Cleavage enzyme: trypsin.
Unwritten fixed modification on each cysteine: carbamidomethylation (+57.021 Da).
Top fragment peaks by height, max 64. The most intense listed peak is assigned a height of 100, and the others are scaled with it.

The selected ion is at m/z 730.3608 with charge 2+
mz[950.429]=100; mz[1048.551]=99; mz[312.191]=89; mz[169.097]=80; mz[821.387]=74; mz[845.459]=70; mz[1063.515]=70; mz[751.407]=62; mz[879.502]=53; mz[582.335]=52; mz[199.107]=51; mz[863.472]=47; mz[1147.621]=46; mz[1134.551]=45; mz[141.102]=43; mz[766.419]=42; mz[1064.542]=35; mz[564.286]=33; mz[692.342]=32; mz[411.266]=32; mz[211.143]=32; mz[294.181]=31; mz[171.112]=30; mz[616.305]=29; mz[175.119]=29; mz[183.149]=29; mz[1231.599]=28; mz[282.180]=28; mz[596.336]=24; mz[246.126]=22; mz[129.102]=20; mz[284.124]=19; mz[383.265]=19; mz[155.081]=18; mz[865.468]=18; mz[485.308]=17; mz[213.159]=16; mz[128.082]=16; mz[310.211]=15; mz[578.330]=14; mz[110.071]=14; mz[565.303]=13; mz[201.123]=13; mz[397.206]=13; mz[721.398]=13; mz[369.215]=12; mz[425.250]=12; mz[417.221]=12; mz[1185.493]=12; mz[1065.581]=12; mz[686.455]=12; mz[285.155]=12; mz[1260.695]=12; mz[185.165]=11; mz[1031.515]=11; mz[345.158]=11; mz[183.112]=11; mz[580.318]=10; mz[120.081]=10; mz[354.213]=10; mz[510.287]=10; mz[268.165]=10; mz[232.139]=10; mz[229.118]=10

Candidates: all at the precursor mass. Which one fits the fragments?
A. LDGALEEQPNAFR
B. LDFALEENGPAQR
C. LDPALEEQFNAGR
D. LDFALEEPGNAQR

Answer: C

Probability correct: 99%
Peak identities: 950.429 is y(8) | 821.387 is y(7) | 1063.515 is y(9) | 1134.551 is y(10) | 564.286 is y(5) | 692.342 is y(6) | 616.305 is y(11)^2+ | 175.119 is y(1) | 1231.599 is y(11) | 282.180 is int(PAL) | 284.124 is int(DPA) | 201.123 is a(2) | 397.206 is b(4) | 369.215 is a(4) | 417.221 is y(4) | 120.081 is immonium F | 510.287 is b(5) | 232.139 is y(2) | 229.118 is b(2)